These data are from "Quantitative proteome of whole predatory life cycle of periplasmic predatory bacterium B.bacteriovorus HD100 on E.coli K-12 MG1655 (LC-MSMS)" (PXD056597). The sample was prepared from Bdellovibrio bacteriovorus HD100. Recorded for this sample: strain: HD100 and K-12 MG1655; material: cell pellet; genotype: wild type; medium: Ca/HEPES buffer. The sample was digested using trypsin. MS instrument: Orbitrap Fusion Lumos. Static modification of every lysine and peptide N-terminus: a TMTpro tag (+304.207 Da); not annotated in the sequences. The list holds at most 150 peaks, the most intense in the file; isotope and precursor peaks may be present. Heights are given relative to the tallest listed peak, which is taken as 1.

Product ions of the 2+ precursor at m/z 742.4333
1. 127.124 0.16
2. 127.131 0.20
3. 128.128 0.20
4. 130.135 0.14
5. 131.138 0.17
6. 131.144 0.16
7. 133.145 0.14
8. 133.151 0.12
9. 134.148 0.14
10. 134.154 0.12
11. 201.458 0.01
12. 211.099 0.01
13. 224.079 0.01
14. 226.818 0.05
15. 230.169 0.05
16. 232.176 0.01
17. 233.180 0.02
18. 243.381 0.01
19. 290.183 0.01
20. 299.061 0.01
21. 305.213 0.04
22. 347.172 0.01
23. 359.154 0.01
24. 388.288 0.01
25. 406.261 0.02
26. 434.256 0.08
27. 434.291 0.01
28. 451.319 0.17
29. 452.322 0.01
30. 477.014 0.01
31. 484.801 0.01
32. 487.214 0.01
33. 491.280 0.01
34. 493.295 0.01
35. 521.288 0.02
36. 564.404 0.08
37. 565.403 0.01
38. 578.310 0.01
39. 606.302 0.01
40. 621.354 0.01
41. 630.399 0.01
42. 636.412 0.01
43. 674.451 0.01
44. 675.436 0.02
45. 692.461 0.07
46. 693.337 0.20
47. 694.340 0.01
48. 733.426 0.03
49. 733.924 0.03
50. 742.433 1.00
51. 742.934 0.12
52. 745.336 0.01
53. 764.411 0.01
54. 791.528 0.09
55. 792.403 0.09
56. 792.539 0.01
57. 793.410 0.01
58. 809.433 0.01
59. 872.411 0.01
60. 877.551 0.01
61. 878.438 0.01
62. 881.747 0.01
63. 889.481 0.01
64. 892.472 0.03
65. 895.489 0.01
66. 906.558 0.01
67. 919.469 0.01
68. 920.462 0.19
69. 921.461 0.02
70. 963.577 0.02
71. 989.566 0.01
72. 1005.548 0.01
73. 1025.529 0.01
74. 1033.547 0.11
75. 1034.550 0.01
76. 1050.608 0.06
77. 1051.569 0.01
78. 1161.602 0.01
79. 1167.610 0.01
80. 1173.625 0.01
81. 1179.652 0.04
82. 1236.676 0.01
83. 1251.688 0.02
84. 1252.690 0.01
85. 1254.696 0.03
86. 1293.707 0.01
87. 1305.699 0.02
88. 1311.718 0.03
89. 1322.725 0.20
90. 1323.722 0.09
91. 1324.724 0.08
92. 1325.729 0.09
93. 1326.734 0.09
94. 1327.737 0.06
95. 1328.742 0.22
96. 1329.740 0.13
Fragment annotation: 742.43 (precursor^2), 128.13 (tag reporter), 127.13 (tag reporter), 693.34 (b4), 920.46 (b6), 451.32 (y1), 131.14 (tag reporter), 131.14 (tag reporter), 127.12 (tag reporter), 134.15 (tag reporter), 133.15 (tag reporter), 130.14 (tag reporter), 742.93 (precursor^2+i), 134.15 (tag reporter), 133.15 (tag reporter), 1033.55 (b7), 792.40 (b5), 791.53 (y4), 434.26 (b1), 564.40 (y2), 692.46 (y3), 1050.61 (y7), 305.21 (tag ion), 733.43 (precursor-18^2), 892.47 (a6), 733.92 (precursor-18^2+i), 675.44 (y3-17), 921.46 (b6+i), 521.29 (b2), 963.58 (y6), 406.26 (a1), 906.56 (y5), 1034.55 (b7+i), 694.34 (b4+i), 1005.55 (a7), 764.41 (a5), 674.45 (y3-18), 565.40 (y2+i), 434.29 (y1-17), 793.41 (b5+i), 792.54 (y4+i), 578.31 (b3), 452.32 (y1+i), 359.15 (SGDV internal), 493.30 (a2)
First choice: ESGDVQIK [0.99]
Formula: C52[13C]14H112N12[15N]4O21
Theoretical neutral mass: 1482.8539 Da
Mass error: -1.3 ppm
Bonds covered: 7 of 7
Protein's organism: Bdellovibrio bacteriovorus
Neutral mass: 1482.852 Da